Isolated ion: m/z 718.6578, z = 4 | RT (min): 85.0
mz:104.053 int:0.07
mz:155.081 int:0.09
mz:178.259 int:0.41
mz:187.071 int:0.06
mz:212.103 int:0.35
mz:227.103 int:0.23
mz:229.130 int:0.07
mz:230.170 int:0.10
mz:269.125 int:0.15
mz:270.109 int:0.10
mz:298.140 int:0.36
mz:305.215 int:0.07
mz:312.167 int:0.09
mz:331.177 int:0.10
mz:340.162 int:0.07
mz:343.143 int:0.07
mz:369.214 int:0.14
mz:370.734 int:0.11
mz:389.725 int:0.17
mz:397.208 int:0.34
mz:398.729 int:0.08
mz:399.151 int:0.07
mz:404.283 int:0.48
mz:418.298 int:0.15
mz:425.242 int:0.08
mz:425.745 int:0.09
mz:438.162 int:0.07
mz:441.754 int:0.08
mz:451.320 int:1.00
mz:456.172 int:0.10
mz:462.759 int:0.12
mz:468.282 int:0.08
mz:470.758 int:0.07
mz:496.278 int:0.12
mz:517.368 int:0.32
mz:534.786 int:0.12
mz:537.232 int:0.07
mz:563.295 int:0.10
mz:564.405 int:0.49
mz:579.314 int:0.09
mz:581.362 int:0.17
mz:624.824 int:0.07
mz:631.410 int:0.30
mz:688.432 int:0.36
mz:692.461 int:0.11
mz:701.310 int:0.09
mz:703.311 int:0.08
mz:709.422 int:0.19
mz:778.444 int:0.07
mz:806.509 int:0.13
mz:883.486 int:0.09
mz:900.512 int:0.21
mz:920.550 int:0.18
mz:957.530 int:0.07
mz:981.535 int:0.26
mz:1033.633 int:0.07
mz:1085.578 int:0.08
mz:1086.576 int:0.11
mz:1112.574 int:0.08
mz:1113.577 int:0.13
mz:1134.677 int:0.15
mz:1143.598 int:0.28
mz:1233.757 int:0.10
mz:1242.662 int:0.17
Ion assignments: 451.32 y(1) +K[TMTpro], 564.41 y(2) +I, 692.46 y(3) +Q, 806.51 y(4) +N, 920.55 y(5) +N, 1033.63 y(6) +L, 1134.68 y(7) +T, 1233.76 y(8) +V, 404.28 b(1) +[TMTpro]-V, 517.37 b(2) +L, 631.41 b(3) +N, 688.43 b(4) +G, 900.51 b(6) +PD, 957.53 b(7) +G, 1086.58 b(8) +E, 1143.60 b(9) +G, 1242.66 b(10) +V, 883.49 b(6)-17, 155.08 internal-GP, 187.07 internal-GE, 227.10 internal-PE, 269.13 internal-NGP, 270.11 internal-GPD, 298.14 internal-PEA, 397.21 internal-VPEA, 399.15 internal-PDGE, 456.17 internal-PDGEG, 496.28 internal-PEAVV, 305.22 tag ion
Peptide call: [TMTpro]-VLNGPDGEGVPEAVVTLNNQIK[TMTpro]
ID confidence: confident
Calculated monoisotopic mass: 2870.5999 Da
Error: +0.8 ppm
Share of listed intensity explained: 60%
Cleavages seen: 17 of 21
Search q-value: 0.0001
From protein: BOS complex subunit NOMO1 (Nomo1, Q6GQT9)
Position in protein: 327-348
Protein's organism: Mus musculus
Precursor neutral mass: 2870.602 Da
Residues whose order the peaks leave open: P5-D6, P11-V14

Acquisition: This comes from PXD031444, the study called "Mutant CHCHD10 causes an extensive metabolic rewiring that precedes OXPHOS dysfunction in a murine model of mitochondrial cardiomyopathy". The biological source of the sample is Mus musculus. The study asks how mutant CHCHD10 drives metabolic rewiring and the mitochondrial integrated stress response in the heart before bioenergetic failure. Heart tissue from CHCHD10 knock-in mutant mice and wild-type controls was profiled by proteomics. Conditions of this sample: material: heart. Peptides were produced with trypsin as the protease. Run on Orbitrap Fusion Lumos, fragmented with HCD.